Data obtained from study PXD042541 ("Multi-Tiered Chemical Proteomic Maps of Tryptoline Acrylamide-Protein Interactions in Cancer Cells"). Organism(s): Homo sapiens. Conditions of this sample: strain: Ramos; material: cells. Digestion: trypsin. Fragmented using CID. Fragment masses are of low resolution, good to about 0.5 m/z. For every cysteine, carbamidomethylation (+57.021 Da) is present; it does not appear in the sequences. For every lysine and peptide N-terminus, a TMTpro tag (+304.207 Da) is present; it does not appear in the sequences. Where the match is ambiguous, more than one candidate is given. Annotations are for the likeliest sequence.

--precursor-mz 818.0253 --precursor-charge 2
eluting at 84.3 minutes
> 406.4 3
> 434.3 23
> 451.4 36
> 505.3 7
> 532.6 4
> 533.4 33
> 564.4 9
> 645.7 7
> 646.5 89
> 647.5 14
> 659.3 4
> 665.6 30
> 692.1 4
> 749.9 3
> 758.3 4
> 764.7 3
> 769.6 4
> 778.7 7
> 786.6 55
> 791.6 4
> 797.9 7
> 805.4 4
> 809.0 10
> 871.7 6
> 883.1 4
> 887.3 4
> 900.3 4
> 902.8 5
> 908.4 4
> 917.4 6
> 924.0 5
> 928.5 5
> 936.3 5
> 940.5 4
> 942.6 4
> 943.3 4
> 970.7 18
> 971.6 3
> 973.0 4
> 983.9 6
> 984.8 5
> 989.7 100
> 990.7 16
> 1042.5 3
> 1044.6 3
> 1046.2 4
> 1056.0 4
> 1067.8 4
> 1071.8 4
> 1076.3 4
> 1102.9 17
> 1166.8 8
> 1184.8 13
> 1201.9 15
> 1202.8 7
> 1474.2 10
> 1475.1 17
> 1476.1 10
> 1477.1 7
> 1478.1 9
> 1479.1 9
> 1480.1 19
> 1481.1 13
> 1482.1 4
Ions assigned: 451.4 -> y1 | 564.4 -> y2 | 665.6 -> y3 | 764.7 -> y4 | 989.7 -> y7 | 1102.9 -> y8 | 1201.9 -> y9 | 434.3 -> b1 | 533.4 -> b2 | 646.5 -> b3 | 871.7 -> b6 | 970.7 -> b7 | 1071.8 -> b8 | 1184.8 -> b9 | 1166.8 -> b9-H2O | 406.4 -> a1 | 786.6 -> a5 | 809.0 -> prec-H2O(2+) | 647.5 -> b3 M+1 | 971.6 -> b7 M+1 | 990.7 -> y7 M+1 | 1202.8 -> y9 M+1
Peptide matches: {"EVLPAGVTIK": 0.99}
Modifications: only the fixed ones
Chemical formula: C63[13C]14H133N13[15N]4O20
Calculated mass: 1634.0264 Da
Mass error: +5.9 ppm
Bond coverage: 7 of 9
Protein: Nuclear factor of activated T-cells, cytoplasmic 2 (NFATC2, Q13469)
Position in protein: 886-895
Taxon: Homo sapiens
Residues whose order the peaks leave open: P4-G6